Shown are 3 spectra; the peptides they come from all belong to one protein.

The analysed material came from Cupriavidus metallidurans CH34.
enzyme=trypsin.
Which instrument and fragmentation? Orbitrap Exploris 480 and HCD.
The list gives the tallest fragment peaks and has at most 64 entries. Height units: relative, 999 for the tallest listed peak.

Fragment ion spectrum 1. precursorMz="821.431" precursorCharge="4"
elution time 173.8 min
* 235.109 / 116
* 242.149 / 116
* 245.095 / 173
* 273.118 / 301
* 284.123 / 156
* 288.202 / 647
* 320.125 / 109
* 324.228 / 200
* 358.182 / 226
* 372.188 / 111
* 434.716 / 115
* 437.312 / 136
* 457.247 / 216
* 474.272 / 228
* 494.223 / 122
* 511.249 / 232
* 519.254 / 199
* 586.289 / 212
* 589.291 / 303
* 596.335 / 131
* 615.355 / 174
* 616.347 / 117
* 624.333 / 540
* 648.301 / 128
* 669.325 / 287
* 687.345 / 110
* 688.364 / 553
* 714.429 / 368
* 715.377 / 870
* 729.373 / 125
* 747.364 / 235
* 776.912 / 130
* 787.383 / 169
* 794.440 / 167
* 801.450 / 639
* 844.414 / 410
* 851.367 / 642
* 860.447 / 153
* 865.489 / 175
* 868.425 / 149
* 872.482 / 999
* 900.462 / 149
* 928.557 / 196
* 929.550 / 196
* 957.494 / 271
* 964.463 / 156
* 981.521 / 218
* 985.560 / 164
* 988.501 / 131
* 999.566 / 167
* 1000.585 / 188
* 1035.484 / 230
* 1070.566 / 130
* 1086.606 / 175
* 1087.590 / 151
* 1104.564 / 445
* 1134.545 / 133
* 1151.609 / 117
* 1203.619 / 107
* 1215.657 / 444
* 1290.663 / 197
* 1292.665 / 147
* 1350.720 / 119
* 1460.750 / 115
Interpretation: SGQVFEVLQVVYSDGLTGLSVFIEPVSEQR (very strong)
Fragment assignments:
* 235.109 / 116 "unassigned"
* 242.149 / 116 "unassigned"
* 245.095 / 173 "unassigned"
* 273.118 / 301 "b3"
* 284.123 / 156 "unassigned"
* 288.202 / 647 "unassigned"
* 320.125 / 109 "unassigned"
* 324.228 / 200 "unassigned"
* 358.182 / 226 "unassigned"
* 372.188 / 111 "b4"
* 434.716 / 115 "unassigned"
* 437.312 / 136 "unassigned"
* 457.247 / 216 "unassigned"
* 474.272 / 228 "unassigned"
* 494.223 / 122 "unassigned"
* 511.249 / 232 "unassigned"
* 519.254 / 199 "b5"
* 586.289 / 212 "unassigned"
* 589.291 / 303 "unassigned"
* 596.335 / 131 "unassigned"
* 615.355 / 174 "unassigned"
* 616.347 / 117 "unassigned"
* 624.333 / 540 "unassigned"
* 648.301 / 128 "b6"
* 669.325 / 287 "unassigned"
* 687.345 / 110 "unassigned"
* 688.364 / 553 "unassigned"
* 714.429 / 368 "unassigned"
* 715.377 / 870 "y6"
* 729.373 / 125 "unassigned"
* 747.364 / 235 "b7"
* 776.912 / 130 "unassigned"
* 787.383 / 169 "unassigned"
* 794.440 / 167 "unassigned"
* 801.450 / 639 "unassigned"
* 844.414 / 410 "y7"
* 851.367 / 642 "unassigned"
* 860.447 / 153 "b8"
* 865.489 / 175 "unassigned"
* 868.425 / 149 "unassigned"
* 872.482 / 999 "unassigned"
* 900.462 / 149 "unassigned"
* 928.557 / 196 "unassigned"
* 929.550 / 196 "unassigned"
* 957.494 / 271 "y8"
* 964.463 / 156 "unassigned"
* 981.521 / 218 "unassigned"
* 985.560 / 164 "unassigned"
* 988.501 / 131 "b9"
* 999.566 / 167 "unassigned"
* 1000.585 / 188 "unassigned"
* 1035.484 / 230 "unassigned"
* 1070.566 / 130 "unassigned"
* 1086.606 / 175 "unassigned"
* 1087.590 / 151 "b10"
* 1104.564 / 445 "y9"
* 1134.545 / 133 "unassigned"
* 1151.609 / 117 "unassigned"
* 1203.619 / 107 "y10"
* 1215.657 / 444 "unassigned"
* 1290.663 / 197 "y11"
* 1292.665 / 147 "unassigned"
* 1350.720 / 119 "unassigned"
* 1460.750 / 115 "y13"

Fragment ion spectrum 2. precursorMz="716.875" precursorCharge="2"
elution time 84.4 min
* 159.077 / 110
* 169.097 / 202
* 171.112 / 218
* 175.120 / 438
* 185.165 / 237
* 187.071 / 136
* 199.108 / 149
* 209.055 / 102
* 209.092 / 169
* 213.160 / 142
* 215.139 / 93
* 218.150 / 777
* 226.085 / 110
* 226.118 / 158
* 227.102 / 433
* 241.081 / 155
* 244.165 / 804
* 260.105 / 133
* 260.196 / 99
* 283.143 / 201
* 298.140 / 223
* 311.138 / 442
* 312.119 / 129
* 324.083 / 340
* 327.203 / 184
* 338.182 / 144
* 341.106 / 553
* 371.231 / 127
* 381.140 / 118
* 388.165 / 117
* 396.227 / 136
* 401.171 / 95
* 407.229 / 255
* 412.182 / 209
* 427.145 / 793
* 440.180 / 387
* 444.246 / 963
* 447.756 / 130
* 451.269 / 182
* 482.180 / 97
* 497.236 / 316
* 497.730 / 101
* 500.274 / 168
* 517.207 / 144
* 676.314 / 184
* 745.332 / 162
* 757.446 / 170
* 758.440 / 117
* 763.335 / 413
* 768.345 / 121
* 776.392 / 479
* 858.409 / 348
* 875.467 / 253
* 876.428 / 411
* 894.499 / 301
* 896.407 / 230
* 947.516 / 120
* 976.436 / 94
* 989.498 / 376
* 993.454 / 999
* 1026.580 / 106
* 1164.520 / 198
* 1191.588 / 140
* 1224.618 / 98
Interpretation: [Gln->pyro-Glu]-QNDVVHSLIPEAK (very strong)
Fragment assignments:
* 159.077 / 110 "unassigned"
* 169.097 / 202 "unassigned"
* 171.112 / 218 "unassigned"
* 175.120 / 438 "unassigned"
* 185.165 / 237 "unassigned"
* 187.071 / 136 "unassigned"
* 199.108 / 149 "unassigned"
* 209.055 / 102 "b2-NH3"
* 209.092 / 169 "unassigned"
* 213.160 / 142 "unassigned"
* 215.139 / 93 "unassigned"
* 218.150 / 777 "y2"
* 226.085 / 110 "b2"
* 226.118 / 158 "unassigned"
* 227.102 / 433 "unassigned"
* 241.081 / 155 "unassigned"
* 244.165 / 804 "unassigned"
* 260.105 / 133 "unassigned"
* 260.196 / 99 "unassigned"
* 283.143 / 201 "unassigned"
* 298.140 / 223 "internal-PEA"
* 311.138 / 442 "unassigned"
* 312.119 / 129 "unassigned"
* 324.083 / 340 "b3-NH3"
* 327.203 / 184 "y6-NH3++"
* 338.182 / 144 "internal-HSL"
* 341.106 / 553 "b3"
* 371.231 / 127 "unassigned"
* 381.140 / 118 "unassigned"
* 388.165 / 117 "unassigned"
* 396.227 / 136 "unassigned"
* 401.171 / 95 "unassigned"
* 407.229 / 255 "unassigned"
* 412.182 / 209 "a4"
* 427.145 / 793 "unassigned"
* 440.180 / 387 "b4"
* 444.246 / 963 "y4"
* 447.756 / 130 "y8++"
* 451.269 / 182 "internal-HSLI"
* 482.180 / 97 "unassigned"
* 497.236 / 316 "unassigned"
* 497.730 / 101 "unassigned"
* 500.274 / 168 "unassigned"
* 517.207 / 144 "unassigned"
* 676.314 / 184 "b6"
* 745.332 / 162 "b7-H2O"
* 757.446 / 170 "y7"
* 758.440 / 117 "unassigned"
* 763.335 / 413 "b7"
* 768.345 / 121 "unassigned"
* 776.392 / 479 "unassigned"
* 858.409 / 348 "b8-H2O"
* 875.467 / 253 "unassigned"
* 876.428 / 411 "b8"
* 894.499 / 301 "y8"
* 896.407 / 230 "unassigned"
* 947.516 / 120 "unassigned"
* 976.436 / 94 "unassigned"
* 989.498 / 376 "b9"
* 993.454 / 999 "unassigned"
* 1026.580 / 106 "unassigned"
* 1164.520 / 198 "unassigned"
* 1191.588 / 140 "unassigned"
* 1224.618 / 98 "unassigned"

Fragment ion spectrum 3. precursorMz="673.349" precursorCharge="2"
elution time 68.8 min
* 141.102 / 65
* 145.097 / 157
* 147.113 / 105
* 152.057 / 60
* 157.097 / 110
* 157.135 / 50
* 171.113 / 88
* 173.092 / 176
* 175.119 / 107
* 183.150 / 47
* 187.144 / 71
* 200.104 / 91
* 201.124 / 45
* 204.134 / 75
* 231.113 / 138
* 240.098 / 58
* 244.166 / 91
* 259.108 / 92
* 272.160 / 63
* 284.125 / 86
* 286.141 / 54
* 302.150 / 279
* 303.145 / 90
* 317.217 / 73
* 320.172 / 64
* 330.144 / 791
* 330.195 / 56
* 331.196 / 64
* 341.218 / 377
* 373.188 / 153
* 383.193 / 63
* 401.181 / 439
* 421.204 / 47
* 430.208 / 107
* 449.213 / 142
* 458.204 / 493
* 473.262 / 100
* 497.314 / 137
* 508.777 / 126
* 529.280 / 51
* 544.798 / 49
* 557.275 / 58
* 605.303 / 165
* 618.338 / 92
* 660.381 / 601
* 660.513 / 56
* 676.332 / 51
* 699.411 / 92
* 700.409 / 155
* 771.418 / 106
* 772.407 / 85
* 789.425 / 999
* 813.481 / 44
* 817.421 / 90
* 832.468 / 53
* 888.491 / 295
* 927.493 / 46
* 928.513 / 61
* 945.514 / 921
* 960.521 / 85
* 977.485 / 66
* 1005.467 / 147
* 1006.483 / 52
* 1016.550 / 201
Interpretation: [Gln->pyro-Glu]-QFAAGVEYRPPK (very strong)
Fragment assignments:
* 141.102 / 65 "unassigned"
* 145.097 / 157 "unassigned"
* 147.113 / 105 "y1"
* 152.057 / 60 "unassigned"
* 157.097 / 110 "internal-GV"
* 157.135 / 50 "unassigned"
* 171.113 / 88 "unassigned"
* 173.092 / 176 "unassigned"
* 175.119 / 107 "unassigned"
* 183.150 / 47 "unassigned"
* 187.144 / 71 "unassigned"
* 200.104 / 91 "internal-AAG"
* 201.124 / 45 "unassigned"
* 204.134 / 75 "unassigned"
* 231.113 / 138 "a2"
* 240.098 / 58 "unassigned"
* 244.166 / 91 "y2"
* 259.108 / 92 "b2"
* 272.160 / 63 "unassigned"
* 284.125 / 86 "unassigned"
* 286.141 / 54 "internal-GVE"
* 302.150 / 279 "a3"
* 303.145 / 90 "unassigned"
* 317.217 / 73 "unassigned"
* 320.172 / 64 "internal-YR"
* 330.144 / 791 "b3"
* 330.195 / 56 "unassigned"
* 331.196 / 64 "unassigned"
* 341.218 / 377 "y3"
* 373.188 / 153 "a4"
* 383.193 / 63 "unassigned"
* 401.181 / 439 "b4"
* 421.204 / 47 "unassigned"
* 430.208 / 107 "a5"
* 449.213 / 142 "internal-EYR"
* 458.204 / 493 "b5"
* 473.262 / 100 "y8++"
* 497.314 / 137 "y4"
* 508.777 / 126 "y9++"
* 529.280 / 51 "a6"
* 544.798 / 49 "unassigned"
* 557.275 / 58 "b6"
* 605.303 / 165 "unassigned"
* 618.338 / 92 "unassigned"
* 660.381 / 601 "y5"
* 660.513 / 56 "unassigned"
* 676.332 / 51 "unassigned"
* 699.411 / 92 "unassigned"
* 700.409 / 155 "unassigned"
* 771.418 / 106 "y6-H2O"
* 772.407 / 85 "y6-NH3"
* 789.425 / 999 "y6"
* 813.481 / 44 "unassigned"
* 817.421 / 90 "unassigned"
* 832.468 / 53 "unassigned"
* 888.491 / 295 "y7"
* 927.493 / 46 "y8-H2O"
* 928.513 / 61 "unassigned"
* 945.514 / 921 "y8"
* 960.521 / 85 "unassigned"
* 977.485 / 66 "a9"
* 1005.467 / 147 "b9"
* 1006.483 / 52 "unassigned"
* 1016.550 / 201 "y9"

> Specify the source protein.
Anti-sigma factor, negative regulator of sigma24 activity (rseB, Q1LKM6).

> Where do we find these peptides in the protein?
QNDVVHSLIPEAK (108-120), SGQVFEVLQVVYSDGLTGLSVFIEPVSEQR (279-308), QFAAGVEYRPPK (345-356).

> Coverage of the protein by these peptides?
Sequence coverage: 55/359 residues, 15%.